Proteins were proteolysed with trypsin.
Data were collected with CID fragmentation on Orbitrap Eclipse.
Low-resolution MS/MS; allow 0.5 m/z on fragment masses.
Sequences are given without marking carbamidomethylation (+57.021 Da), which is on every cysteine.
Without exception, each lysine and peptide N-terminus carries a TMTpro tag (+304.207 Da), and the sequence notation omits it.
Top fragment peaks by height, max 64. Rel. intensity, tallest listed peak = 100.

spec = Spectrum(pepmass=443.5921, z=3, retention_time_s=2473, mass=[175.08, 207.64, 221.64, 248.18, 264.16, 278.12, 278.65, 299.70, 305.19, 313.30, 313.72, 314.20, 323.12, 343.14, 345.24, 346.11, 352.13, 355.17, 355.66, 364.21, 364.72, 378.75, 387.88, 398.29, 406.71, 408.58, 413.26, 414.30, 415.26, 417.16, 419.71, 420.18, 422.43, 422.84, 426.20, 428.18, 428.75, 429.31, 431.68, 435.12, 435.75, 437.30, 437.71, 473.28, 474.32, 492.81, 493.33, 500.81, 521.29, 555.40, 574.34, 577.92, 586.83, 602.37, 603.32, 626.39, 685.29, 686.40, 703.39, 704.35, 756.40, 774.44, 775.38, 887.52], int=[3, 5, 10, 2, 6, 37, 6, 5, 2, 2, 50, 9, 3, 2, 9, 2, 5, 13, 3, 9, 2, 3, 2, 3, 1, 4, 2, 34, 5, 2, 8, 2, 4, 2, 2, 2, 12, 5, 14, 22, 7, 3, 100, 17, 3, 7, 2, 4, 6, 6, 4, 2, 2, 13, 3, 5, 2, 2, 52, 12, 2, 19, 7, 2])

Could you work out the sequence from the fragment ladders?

In neutral form, the 3+ precursor at m/z 443.5921 has a mass of 1327.754 Da.

y ions, from the C-terminus, starting at water plus a proton (19.018):
y1 175.08: +156.06 = R
y3 345.24: +170.16 = a gap that may be A + V, or G + L/I (this step gives no order)
y4 473.28: +128.04 = Q
y5 602.37: +129.09 = E
y6 703.39: +101.02 = T
y7 774.44: +71.05 = A
y8 887.52: +113.08 = L/I
How far from the last y ion to MH+? 441.24 = H with the terminal +304.21

b ladder from the N-terminus, baseline proton = 1.007:
b2 555.40: +554.39 = a gap that may be H + L/I, or S + Y, after taking off the terminal +304.21 (this step gives no order)
b3 626.39: +70.99 = A

These steps get as far as HLATEQ<170.16>R, leaving the gaps open. Read L as L or I.

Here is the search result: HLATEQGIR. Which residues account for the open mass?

GI accounts for the 170.16 gap (calc. 170.106).
Total: 1327.753 Da calculated, 1327.754 Da from the precursor.

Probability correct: 99%
Peak annotations: y1 = 175.08, b1²⁺ = 221.64, b2²⁺ = 278.12, b3²⁺ = 313.72, y3 = 345.24, y6²⁺ = 352.13, b4-H2O²⁺ = 355.17, b4²⁺ = 364.21, y7²⁺ = 387.88, a1 = 414.30, b5²⁺ = 428.75, p-H2O³⁺ = 437.71, y4 = 473.28, y4 iso1 = 474.32, b6²⁺ = 492.81, b7²⁺ = 521.29, b2 = 555.40, y5 = 602.37, y5 iso1 = 603.32, b3 = 626.39, y6 = 703.39, y6 iso1 = 704.35, y7-H2O = 756.40, y7 = 774.44, y7 iso1 = 775.38, y8 = 887.52